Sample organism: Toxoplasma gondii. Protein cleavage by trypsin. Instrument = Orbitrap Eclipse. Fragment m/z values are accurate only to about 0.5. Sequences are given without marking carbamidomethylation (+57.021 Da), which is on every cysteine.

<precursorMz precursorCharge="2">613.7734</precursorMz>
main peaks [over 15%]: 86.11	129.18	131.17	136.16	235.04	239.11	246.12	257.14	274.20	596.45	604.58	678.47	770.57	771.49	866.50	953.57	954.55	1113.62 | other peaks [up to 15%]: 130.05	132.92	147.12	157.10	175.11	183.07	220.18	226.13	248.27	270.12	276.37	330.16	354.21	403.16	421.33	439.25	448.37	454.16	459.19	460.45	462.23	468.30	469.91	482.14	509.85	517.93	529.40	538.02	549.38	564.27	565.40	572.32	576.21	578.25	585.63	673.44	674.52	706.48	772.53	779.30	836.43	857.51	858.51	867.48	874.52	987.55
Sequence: LCSSTCEIEK (prob. 0.99)
Calculated monoisotopic mass: 1225.5319 Da
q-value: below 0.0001
Species: Toxoplasma gondii
Identified fragments:
953.57	y8
954.55	y8+i
866.50	y7
274.20	b2
129.18	y1-18
1113.62	y9
678.47	y5
448.37	b4
867.48	y7+i
549.38	b5
147.12	y1
276.37	y2